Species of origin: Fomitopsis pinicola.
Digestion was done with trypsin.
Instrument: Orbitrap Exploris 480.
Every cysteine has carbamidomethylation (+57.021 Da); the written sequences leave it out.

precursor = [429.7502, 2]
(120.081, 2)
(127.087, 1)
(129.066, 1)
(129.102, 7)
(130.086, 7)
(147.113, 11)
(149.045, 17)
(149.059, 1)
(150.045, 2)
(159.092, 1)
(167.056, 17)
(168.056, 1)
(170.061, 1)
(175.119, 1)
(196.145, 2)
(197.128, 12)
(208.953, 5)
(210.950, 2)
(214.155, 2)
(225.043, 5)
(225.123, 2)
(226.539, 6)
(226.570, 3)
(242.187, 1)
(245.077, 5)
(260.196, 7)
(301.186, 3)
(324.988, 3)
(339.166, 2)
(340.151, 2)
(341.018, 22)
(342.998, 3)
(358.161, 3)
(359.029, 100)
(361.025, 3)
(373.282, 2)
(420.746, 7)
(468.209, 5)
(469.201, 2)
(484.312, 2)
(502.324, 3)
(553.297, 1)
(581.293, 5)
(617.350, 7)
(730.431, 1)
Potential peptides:
1. QLDEILK - 99%
Monoisotopic mass: 857.4858 Da; Intensity explained: 26%; Bonds covered: 6 of 6; Order not shown by the fragments: none
Peak annotations:
ion	m/z
y(1)-H2O	129.102
y(1)-NH3	130.086
y(1)	147.113
a(2)	214.155
b(2)-NH3	225.123
y(2)-H2O	242.187
y(2)	260.196
b(3)-H2O	339.166
b(3)-NH3	340.151
internal LDE	358.161
y(3)	373.282
prec-H2O^2	420.746
b(4)-H2O	468.209
y(4)-H2O	484.312
y(4)	502.324
b(5)-H2O	581.293
y(5)	617.350
y(6)	730.431